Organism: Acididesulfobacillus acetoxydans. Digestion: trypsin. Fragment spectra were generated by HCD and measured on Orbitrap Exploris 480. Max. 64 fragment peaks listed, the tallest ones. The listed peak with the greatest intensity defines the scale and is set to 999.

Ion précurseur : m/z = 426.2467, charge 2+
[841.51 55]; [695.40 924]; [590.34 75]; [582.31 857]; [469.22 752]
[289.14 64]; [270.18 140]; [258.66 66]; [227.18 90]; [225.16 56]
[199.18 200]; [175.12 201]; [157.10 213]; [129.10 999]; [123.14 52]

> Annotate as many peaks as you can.
- y1 +R, 175.12
- y3 +YM, 469.22
- y4 +L, 582.31
- y5 +L, 695.40
- b2 +GV, 157.10
- b3 +L, 270.18
- y2-NH3, 289.14
- a2, 129.10
- int LL-CO, 199.18
- int LL, 227.18

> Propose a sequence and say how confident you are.
GVLLYMR, 0.99